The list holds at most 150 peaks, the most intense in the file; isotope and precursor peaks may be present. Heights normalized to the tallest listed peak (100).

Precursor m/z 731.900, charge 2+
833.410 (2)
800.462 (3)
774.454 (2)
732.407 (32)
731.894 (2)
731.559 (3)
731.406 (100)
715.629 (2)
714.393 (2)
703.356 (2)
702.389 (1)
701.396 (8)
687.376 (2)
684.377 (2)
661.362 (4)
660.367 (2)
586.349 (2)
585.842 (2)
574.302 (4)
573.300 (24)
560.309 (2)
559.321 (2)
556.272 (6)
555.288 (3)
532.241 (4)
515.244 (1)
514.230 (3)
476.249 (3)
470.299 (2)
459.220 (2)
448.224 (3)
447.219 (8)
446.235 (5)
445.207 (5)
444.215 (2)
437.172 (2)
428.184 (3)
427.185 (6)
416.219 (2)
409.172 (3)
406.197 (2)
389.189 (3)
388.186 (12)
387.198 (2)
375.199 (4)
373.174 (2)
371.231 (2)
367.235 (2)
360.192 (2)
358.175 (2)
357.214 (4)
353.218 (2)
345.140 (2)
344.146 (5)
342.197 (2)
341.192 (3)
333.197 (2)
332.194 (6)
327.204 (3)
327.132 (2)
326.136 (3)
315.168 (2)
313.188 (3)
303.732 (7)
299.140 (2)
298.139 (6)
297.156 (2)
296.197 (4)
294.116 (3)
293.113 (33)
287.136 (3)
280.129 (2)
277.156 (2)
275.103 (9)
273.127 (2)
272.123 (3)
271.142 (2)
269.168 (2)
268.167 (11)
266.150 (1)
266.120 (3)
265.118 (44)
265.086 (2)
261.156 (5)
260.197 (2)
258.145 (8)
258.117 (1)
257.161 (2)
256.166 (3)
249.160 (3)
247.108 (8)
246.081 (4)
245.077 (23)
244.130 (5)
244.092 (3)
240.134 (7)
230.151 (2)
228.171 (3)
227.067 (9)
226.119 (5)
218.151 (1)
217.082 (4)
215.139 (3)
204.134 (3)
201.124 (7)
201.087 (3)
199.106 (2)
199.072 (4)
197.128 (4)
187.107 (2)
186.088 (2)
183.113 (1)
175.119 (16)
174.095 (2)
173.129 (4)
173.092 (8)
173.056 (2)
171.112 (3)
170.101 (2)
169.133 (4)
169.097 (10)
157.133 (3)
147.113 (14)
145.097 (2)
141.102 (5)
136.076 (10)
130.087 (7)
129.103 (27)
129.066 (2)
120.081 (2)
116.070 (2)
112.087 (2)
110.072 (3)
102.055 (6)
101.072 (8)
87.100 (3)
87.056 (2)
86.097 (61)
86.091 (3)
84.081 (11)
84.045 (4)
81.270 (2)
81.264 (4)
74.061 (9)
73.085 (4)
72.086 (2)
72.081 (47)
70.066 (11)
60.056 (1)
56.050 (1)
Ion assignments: 147.11: y1 +K | 261.16: y2 +N | 375.20: y3 +N | 476.25: y4 +T | 573.30: y5 +P | 701.40: y6 +K | 800.46: y7 +V | 585.84: y11++ | 293.11: b2 +EY | 406.20: b3 +L | 129.10: y1-H2O | 130.09: y1-NH3 | 244.13: y2-NH3 | 358.18: y3-NH3 | 459.22: y4-NH3 | 555.29: y5-H2O | 556.27: y5-NH3 | 684.38: y6-NH3 | 275.10: b2-H2O | 388.19: b3-H2O | 445.21: b4-H2O | 532.24: b5-H2O | 102.06: a1 | 265.12: a2 | 731.89: p++ | 171.11: internal-LG | 173.13: internal-SL-CO | 183.11: internal-SL-H2O | 199.11: internal-PT | 201.12: internal-SL | 228.17: internal-VK | 240.13: internal-LGS-H2O | 249.16: internal-YL-CO | 258.15: internal-LGS | 277.16: internal-YL | 327.20: internal-KPT | 357.21: internal-GSLV | 371.23: internal-LGSL | 70.07: immonium P | 72.08: immonium V | 74.06: immonium T | 84.05: immonium E-H2O | 84.08: immonium K-NH3 | 86.10: immonium L/I | 87.06: immonium N | 136.08: immonium Y | 73.09: immonium V isotope | 87.10: immonium L/I isotope | 266.12: a2 isotope | 294.12: b2 isotope | 389.19: b3-H2O isotope | 574.30: y5 isotope | 586.35: y11++ isotope
Candidates, best first:
1. EYLGSLVKPTNNK (0.99)
Modified residues: none
Molecular formula: C65H107N17O21
Calculated mass: 1461.7827 Da
Intensity explained: 50%
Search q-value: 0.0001
Precursor neutral mass: 1461.785 Da
Order not fixed by the main ion series: E1-Y2, G4-L6

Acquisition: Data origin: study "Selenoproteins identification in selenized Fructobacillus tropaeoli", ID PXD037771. Species: Fructobacillus tropaeoli. Conditions of this sample: strain: CRL 2034; material: cell-free extract; medium: MRSf; time: 24 h growth; extract: size-exclusion chromatography selenium peak fraction, trypsin digest. Protease for the digest: trypsin. The fragmentation method was HCD, and the measurements were made on Q Exactive HF.